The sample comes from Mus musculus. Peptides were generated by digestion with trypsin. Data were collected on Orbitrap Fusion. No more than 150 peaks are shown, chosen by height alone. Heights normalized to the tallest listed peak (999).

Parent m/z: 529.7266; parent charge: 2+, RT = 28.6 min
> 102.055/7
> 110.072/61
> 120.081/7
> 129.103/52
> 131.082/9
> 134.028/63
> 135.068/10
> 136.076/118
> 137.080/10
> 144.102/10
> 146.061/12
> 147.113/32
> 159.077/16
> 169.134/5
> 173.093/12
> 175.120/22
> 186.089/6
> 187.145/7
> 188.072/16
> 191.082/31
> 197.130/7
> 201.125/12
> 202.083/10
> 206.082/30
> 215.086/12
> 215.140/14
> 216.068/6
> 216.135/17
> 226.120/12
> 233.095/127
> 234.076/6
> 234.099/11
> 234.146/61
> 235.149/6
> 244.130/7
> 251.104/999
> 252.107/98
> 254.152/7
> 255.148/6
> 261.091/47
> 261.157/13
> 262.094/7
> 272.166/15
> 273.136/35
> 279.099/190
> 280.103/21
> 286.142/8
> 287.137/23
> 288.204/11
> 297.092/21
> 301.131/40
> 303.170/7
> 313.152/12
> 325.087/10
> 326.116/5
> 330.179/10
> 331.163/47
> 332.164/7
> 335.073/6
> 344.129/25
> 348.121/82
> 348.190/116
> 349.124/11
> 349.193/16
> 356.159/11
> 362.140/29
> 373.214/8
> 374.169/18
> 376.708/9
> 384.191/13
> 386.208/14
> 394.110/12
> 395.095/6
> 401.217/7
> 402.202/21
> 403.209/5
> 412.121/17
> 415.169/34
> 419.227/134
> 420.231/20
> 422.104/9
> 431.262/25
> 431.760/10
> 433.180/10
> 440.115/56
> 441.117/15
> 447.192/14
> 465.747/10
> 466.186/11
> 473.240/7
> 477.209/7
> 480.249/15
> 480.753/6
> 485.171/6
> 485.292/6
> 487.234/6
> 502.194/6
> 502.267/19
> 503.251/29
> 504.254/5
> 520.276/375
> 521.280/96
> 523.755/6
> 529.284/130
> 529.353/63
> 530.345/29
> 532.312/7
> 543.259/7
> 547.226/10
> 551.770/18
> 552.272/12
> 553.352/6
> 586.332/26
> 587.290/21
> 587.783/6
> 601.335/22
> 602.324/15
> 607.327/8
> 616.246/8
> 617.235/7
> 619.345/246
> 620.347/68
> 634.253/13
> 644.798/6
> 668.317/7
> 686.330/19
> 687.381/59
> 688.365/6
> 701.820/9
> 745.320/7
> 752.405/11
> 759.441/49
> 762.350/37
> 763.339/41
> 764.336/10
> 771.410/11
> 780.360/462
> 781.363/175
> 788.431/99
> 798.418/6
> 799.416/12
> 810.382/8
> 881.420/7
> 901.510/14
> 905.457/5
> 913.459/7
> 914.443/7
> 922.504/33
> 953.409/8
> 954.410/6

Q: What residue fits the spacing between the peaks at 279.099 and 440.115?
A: Gap: 161.016 | Match: cysteine (C) with carboxymethylation | Residue mass: 161.015

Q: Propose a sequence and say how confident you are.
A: DYC[+58.0055]VTANSK, probability 99%

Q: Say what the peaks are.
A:
- 129.103: y_1-H2O
- 136.076: Y immonium
- 137.080: Y immonium isotope
- 147.113: y_1
- 173.093: internal TA
- 186.089: internal AN
- 201.125: internal VT
- 202.083: internal NS
- 216.135: y_2-H2O
- 234.146: y_2
- 235.149: y_2 isotope
- 251.104: a_2
- 252.107: a_2 isotope
- 261.091: b_2-H2O
- 262.094: b_2-H2O isotope
- 279.099: b_2
- 280.103: b_2 isotope
- 287.137: internal TAN
- 297.092: internal YC[+58.0055]-CO
- 325.087: internal YC[+58.0055]
- 330.179: y_3-H2O
- 331.163: y_3-NH3
- 332.164: y_3-NH3 isotope
- 344.129: internal C[+58.0055]VT-H2O
- 348.190: y_3
- 349.193: y_3 isotope
- 362.140: internal C[+58.0055]VT
- 374.169: internal TANS
- 386.208: internal VTAN
- 401.217: y_4-H2O
- 402.202: y_4-NH3
- 403.209: y_4-NH3 isotope
- 412.121: a_3
- 419.227: y_4
- 420.231: y_4 isotope
- 422.104: b_3-H2O
- 433.180: internal C[+58.0055]VTA
- 440.115: b_3
- 441.117: b_3 isotope
- 502.267: y_5-H2O
- 503.251: y_5-NH3
- 504.254: y_5-NH3 isotope
- 520.276: y_5
- 521.280: y_5 isotope
- 601.335: y_6-H2O
- 602.324: y_6-NH3
- 619.345: y_6
- 620.347: y_6 isotope
- 762.350: y_7-H2O
- 763.339: y_7-NH3
- 764.336: y_7-NH3 isotope
- 780.360: y_7
- 781.363: y_7 isotope
Probable second peptide in the scan: HYGGLTGLNK, 2+, precursor 530.28. Ions: y_2 261.157, b_2 301.131, y_4 431.262, y_5 532.312, b_7 686.330, y_8 759.441, b_8 799.416, b_9 913.459, y_9 922.504